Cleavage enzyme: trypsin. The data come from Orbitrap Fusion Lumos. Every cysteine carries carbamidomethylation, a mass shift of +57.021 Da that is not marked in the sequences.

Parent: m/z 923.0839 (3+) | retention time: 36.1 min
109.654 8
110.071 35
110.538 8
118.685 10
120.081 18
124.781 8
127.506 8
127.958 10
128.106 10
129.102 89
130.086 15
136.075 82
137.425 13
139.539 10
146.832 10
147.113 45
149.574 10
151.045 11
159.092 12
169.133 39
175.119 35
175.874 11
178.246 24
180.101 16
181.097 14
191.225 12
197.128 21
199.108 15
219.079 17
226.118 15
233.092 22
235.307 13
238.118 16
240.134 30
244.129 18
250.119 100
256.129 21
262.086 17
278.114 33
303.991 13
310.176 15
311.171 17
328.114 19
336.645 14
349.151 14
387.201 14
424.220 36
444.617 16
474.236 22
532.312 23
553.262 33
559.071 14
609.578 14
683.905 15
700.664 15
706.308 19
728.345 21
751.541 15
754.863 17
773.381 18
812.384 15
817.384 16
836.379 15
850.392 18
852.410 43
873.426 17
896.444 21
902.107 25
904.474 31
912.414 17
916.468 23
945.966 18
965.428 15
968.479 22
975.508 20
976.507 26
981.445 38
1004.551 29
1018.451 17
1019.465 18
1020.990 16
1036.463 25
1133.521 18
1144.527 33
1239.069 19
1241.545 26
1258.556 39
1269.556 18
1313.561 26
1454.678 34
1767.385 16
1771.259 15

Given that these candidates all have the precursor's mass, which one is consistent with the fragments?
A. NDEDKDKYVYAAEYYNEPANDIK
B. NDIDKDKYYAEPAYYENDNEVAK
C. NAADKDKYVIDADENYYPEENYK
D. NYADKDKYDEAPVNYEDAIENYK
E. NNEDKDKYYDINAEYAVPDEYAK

The answer is D.

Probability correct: 0.99
What each peak is:
| m/z | ion |
|---|---|
| 147.113 | y1 +K |
| 310.176 | y2 +Y |
| 424.220 | y3 +N |
| 553.262 | y4 +E |
| 852.410 | y7 +DAI |
| 981.445 | y8 +E |
| 1144.527 | y9 +Y |
| 1258.556 | y10 +N |
| 1454.678 | y12 +PV |
| 278.114 | b2 +NY |
| 349.151 | b3 +A |
| 1313.561 | b11 |
| 129.102 | y1-H2O |
| 130.086 | y1-NH3 |
| 1241.545 | y10-NH3 |
| 817.384 | b7-H2O |
| 250.119 | a2 |
| 311.171 | internal PVN |
| 474.236 | internal PVNY |
| 136.075 | Y immonium |